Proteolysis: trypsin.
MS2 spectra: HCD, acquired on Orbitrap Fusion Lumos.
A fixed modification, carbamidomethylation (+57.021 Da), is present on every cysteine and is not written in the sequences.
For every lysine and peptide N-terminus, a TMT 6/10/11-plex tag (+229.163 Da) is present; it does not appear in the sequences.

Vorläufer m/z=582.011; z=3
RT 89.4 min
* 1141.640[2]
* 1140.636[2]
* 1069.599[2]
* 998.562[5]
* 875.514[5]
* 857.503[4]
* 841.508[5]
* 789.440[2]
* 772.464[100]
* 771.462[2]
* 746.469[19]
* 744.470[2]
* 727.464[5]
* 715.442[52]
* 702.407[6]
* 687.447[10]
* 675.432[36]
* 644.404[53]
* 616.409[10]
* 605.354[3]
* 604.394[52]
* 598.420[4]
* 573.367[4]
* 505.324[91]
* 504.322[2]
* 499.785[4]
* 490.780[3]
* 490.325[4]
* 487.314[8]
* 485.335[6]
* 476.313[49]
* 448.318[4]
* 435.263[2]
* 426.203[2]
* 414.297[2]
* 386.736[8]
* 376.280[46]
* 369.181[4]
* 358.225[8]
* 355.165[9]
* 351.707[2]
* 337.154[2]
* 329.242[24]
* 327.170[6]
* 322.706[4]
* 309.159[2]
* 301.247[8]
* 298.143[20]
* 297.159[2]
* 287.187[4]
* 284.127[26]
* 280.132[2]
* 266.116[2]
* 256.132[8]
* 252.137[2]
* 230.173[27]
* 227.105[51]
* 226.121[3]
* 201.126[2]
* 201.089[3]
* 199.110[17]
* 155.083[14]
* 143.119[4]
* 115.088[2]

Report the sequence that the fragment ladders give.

Precursor record: m/z 582.011 | charge 3+ | neutral mass 1743.011 Da.

y ions in order from the C-terminus, measured from water plus a proton (19.018):
y1 376.280: +357.262 = K(+229.16)
y2 505.324: +129.044 = E
y3 604.394: +99.070 = V
y4 675.432: +71.038 = A
y5 746.469: +71.037 = A
y6 875.514: +129.045 = E
From the last y ion up to MH+: 868.50 = a gap, left open

b-ion series, N-terminus onward, starting at 1.007 (a proton):
b1 329.242: +328.235 = V with the terminal +229.16
b2 476.313: +147.071 = F
b3 573.367: +97.054 = P
b4 644.404: +71.037 = A
b5 715.442: +71.038 = A
b6 772.464: +57.022 = G
b8 998.562: +226.098 = tentatively E + P, order unknown
b9 1069.599: +71.037 = A
b10 1140.636: +71.037 = A
How far from the last b ion to MH+ minus water? 585.37 = a gap, left open

From b 772.464, y 875.514 and the neutral mass: 97.05 = P

The match is the peptide VFPAAGPEAAVEK. Its calculated mass is 1742.997 Da.

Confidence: 0.99
Annotation: 376.280 is y1, 505.324 is y2, 604.394 is y3, 675.432 is y4, 746.469 is y5, 875.514 is y6, 329.242 is b1, 476.313 is b2, 573.367 is b3, 644.404 is b4, 715.442 is b5, 772.464 is b6, 998.562 is b8, 1069.599 is b9, 1140.636 is b10, 487.314 is y2-H2O, 857.503 is y6-H2O, 301.247 is a1, 448.318 is a2, 616.409 is a4, 687.447 is a5, 744.470 is a6, 155.083 is GP internal, 199.110 is PE-CO internal, 201.089 is EA internal, 226.121 is AGP internal, 227.105 is PE internal, 266.116 is GPE-H2O internal, 280.132 is PEA-H2O internal, 284.127 is GPE internal, 297.159 is PAAG internal, 298.143 is PEA internal, 355.165 is AGPE internal, 369.181 is PEAA internal, 230.173 is tag ion, 1141.640 is b10 isotope